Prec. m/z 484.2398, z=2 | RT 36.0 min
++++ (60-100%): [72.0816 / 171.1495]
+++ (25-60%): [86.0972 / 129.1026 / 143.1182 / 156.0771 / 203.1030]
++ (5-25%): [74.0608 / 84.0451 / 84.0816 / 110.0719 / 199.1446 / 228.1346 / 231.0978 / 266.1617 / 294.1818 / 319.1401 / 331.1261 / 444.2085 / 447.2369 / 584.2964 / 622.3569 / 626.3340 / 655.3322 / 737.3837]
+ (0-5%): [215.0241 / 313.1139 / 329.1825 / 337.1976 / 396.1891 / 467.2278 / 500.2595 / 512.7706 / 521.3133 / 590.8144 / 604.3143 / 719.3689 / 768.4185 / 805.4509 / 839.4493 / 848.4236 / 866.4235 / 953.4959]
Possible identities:
* TEDTNIFK, 99%
Calculated mass: 966.4658 Da
Intensity explained: 40%
Protein match: Copper transport protein (PF3D7_1439000, Q8IL79)
Protein positions: 147-154
Measured neutral mass: 966.465 Da
Identified fragments:
294.18 → y2
521.31 → y4
622.36 → y5
737.38 → y6
866.42 → y7
231.10 → b2
129.10 → y1-H2O
719.37 → y6-H2O
848.42 → y7-H2O
74.06 → a1
203.10 → a2
313.11 → internal-DTN-H2O
329.18 → internal-TNI
331.13 → internal-DTN
444.21 → internal-DTNI
84.05 → Imm-E-H2O
84.08 → Imm-K-NH3
86.10 → Imm-L/I

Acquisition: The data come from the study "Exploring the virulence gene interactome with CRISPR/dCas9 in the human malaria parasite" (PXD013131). The sample was prepared from Plasmodium falciparum 3D7. Sample details: strain: 3D7. The proteins had been digested by trypsin. Acquisition: HCD on Q Exactive HF-X.